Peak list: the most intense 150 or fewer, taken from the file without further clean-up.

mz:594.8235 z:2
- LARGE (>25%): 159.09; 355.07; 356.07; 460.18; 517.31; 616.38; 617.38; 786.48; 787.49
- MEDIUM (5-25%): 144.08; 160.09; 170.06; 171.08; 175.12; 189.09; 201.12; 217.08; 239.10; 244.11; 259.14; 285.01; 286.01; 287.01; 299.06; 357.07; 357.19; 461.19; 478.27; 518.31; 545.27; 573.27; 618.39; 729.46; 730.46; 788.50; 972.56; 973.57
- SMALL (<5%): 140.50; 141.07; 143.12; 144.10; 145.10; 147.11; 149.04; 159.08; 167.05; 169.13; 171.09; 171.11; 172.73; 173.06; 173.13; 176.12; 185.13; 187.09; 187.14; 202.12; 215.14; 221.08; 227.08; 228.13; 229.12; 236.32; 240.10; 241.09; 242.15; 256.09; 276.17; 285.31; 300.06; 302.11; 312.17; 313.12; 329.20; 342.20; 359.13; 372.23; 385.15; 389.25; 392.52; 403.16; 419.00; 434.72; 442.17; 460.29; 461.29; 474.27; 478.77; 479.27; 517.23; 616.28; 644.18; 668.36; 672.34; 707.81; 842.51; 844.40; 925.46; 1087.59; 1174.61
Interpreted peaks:
m/z 175.12: y1 +R
m/z 276.17: y2 +T
m/z 389.25: y3 +L
m/z 460.29: y4 +A
m/z 517.31: y5 +G
m/z 616.38: y6 +V
m/z 729.46: y7 +I
m/z 786.48: y8 +G
m/z 972.56: y9 +W
m/z 1087.59: y10 +D
m/z 217.08: b2 +TD
m/z 403.16: b3 +W
m/z 460.18: b4 +G
m/z 573.27: b5 +I
m/z 672.34: b6 +V
m/z 259.14: y2-NH3
m/z 372.23: y3-NH3
m/z 478.27: y9-NH3++
m/z 385.15: b3-H2O
m/z 442.17: b4-H2O
m/z 189.09: a2
m/z 545.27: a5
m/z 143.12: internal GI-CO
m/z 171.11: internal GI
m/z 185.13: internal AL
m/z 187.14: internal LT-CO
m/z 215.14: internal LT
m/z 228.13: internal VGA
m/z 242.15: internal GAL
m/z 244.11: internal WG
m/z 302.11: internal DW
m/z 357.19: internal WGI
m/z 359.13: internal DWG
m/z 159.09: imm W
m/z 160.09: imm W isotope
m/z 176.12: y1 isotope
m/z 461.19: b4 isotope
m/z 461.29: y4 isotope
m/z 478.77: y9-NH3++ isotope
m/z 479.27: y9-NH3++ 2nd isotope
m/z 518.31: y5 isotope
m/z 617.38: y6 isotope
m/z 618.39: y6 2nd isotope
m/z 730.46: y7 isotope
m/z 787.49: y8 isotope
m/z 973.57: y9 isotope
Proposed peptides:
- TDWGIVGALTR - 99%
Elemental formula: C53H85N15O16
Monoisotopic mass: 1187.6299 Da
Mass error: +2.2 ppm
Matched intensity: 73%
Cleavages seen: 10 of 10
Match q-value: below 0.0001
Source protein: HAD family hydrolase (B9G79_03825, A0A1Z3N5L1)
Protein's organism: Bdellovibrio bacteriovorus
Measured neutral mass: 1187.632 Da

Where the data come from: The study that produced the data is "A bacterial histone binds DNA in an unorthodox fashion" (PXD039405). The protease here was trypsin. Peptides were fragmented with HCD.